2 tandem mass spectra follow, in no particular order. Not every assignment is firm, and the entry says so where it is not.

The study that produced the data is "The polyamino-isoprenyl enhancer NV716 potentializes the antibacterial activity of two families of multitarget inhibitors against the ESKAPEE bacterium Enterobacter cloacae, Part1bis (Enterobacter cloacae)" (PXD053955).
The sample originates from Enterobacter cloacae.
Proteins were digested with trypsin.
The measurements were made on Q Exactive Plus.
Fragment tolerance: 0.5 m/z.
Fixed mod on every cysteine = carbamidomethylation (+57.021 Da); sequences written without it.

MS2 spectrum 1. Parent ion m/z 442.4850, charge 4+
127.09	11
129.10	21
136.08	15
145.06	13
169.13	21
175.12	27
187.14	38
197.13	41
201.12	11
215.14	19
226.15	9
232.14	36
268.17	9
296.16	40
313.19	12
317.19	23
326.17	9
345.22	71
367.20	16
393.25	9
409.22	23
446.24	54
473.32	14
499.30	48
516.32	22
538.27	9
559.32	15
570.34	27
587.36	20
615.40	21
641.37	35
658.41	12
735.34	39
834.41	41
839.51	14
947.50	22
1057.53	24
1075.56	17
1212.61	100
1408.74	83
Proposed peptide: VTSYQNQALTQMVRK - 65%
Observed mass: 1765.911 Da
Fragment matches: 129.10 = y1-H2O+ | 136.08 = imm Y | 201.12 = b2+ | 226.15 = b4++ | 516.32 = y4-NH3+ | 538.27 = y9++ | 834.41 = y14++ | 1057.53 = y9-NH3+

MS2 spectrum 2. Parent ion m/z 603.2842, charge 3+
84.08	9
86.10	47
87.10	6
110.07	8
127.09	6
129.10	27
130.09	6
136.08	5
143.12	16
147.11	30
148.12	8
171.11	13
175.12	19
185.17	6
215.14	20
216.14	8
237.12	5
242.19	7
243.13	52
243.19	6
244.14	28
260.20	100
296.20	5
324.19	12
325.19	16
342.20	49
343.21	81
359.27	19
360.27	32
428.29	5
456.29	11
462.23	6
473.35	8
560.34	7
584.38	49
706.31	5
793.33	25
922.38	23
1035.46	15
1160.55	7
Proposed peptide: GDVAIQVNSVDM[Oxidation]TDEAK - 90%
Modifications: oxidation on M12
Molecular formula: C73H122N20O31S
Precursor error: +0.1 ppm
Intensity explained: 41%
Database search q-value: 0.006
Source protein: Type II secretion system protein GspC (gspC, A0ABD0BS07)
Protein positions: 171-187
Observed mass: 1806.831 Da
Order not fixed by the main ion series: G1-A4, N8-T13, D14-E15
Fragment matches: 86.10 = imm L/I | 110.07 = y2++ | 129.10 = y1-H2O+ | 147.11 = y1+ | 325.19 = b4-H2O+ | 342.20 = b7++ | 343.21 = b4+ | 428.29 = a5+ | 456.29 = b5+ | 462.23 = y4+ | 584.38 = b6+